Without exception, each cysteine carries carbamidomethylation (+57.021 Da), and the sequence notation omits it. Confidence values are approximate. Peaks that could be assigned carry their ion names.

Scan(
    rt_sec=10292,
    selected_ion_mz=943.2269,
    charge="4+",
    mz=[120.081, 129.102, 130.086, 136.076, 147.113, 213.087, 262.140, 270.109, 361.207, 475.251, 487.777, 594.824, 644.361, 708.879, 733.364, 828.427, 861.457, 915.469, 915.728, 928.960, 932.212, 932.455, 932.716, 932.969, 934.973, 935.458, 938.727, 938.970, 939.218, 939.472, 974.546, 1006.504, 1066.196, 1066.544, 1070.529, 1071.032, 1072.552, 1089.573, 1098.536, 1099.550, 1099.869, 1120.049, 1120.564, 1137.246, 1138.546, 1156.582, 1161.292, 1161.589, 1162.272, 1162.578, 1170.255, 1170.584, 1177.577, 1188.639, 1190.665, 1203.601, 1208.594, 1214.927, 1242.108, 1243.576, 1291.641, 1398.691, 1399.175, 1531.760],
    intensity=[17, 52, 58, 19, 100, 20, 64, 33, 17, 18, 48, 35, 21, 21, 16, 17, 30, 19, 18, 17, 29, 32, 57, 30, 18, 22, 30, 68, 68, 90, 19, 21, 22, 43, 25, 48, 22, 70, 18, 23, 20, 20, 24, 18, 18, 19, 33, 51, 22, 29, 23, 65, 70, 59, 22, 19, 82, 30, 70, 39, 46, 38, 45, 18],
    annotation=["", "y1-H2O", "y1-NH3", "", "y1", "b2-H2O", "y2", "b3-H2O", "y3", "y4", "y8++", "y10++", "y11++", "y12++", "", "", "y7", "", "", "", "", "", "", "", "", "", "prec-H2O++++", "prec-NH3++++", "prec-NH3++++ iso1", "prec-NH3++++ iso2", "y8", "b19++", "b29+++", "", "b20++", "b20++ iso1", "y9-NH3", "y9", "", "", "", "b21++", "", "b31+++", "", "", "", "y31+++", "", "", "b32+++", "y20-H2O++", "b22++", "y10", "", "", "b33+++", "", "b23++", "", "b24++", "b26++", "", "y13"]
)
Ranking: {"[Acetyl]-STGPTAATGSNRRLQQTQNQVDEVVDIMRVNVDK": "probable"}
Monoisotopic mass: 3768.8813 Da; Mass error: -0.7 ppm; Matched intensity: 69%; Backbone bonds with an ion: 15 of 33; From protein: Vesicle-associated membrane protein 3 (VAMP3, Q15836); Position in protein: 2-35; Taxon: Homo sapiens; Order not shown by the fragments: S1-G3, P4-N19, M28-R29

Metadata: Taxon: Homo sapiens. Experimental condition: method: Q Exactive, LC-MS/MS. The proteins had been digested by trypsin. The method of fragmentation was HCD.